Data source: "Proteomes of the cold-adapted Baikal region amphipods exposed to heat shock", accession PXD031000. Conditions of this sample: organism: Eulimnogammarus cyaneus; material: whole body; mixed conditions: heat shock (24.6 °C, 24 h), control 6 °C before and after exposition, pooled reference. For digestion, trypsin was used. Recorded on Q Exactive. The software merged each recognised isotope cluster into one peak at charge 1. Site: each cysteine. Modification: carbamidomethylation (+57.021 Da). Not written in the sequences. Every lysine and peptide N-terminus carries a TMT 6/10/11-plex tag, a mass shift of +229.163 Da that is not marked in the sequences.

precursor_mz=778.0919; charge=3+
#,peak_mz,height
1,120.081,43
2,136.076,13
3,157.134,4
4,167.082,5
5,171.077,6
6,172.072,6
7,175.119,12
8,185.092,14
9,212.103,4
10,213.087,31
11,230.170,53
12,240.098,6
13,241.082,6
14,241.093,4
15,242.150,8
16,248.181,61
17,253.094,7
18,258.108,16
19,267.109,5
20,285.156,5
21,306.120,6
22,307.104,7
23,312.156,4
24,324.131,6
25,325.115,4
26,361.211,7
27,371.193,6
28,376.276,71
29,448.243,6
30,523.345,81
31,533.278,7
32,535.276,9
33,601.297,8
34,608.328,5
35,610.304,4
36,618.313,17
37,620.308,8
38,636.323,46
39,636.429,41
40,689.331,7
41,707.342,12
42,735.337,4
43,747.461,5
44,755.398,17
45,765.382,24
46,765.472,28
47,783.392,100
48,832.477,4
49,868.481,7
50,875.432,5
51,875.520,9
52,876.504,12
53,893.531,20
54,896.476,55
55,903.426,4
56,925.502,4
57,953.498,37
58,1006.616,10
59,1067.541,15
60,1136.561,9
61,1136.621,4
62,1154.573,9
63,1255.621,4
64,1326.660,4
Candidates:
1. MSSTFIGNSTAIQELFK, probability 98%
PTMs: only the fixed ones
Fragment assignments: imm(F) at 120.081, internal GN at 172.072, intact tag at 230.170, internal QE-18 at 240.098, internal IQ at 242.150, internal QE at 258.108, internal IGN at 285.156, b1 at 361.211, internal IQE at 371.193, y1 at 376.276, b2 at 448.243, y2 at 523.345, b3 at 535.276, a4 at 608.328, b4-18 at 618.313, b4 at 636.323, y3 at 636.429, y4-18 at 747.461, a5 at 755.398, b5-18 at 765.382, y4 at 765.472, b5 at 783.392, a6 at 868.481, y5-18 at 875.520, y5-17 at 876.504, y5 at 893.531, b6 at 896.476, a7 at 925.502, b7 at 953.498, y6 at 1006.616, b8 at 1067.541, b9-18 at 1136.561, b9 at 1154.573, b10 at 1255.621, b11 at 1326.660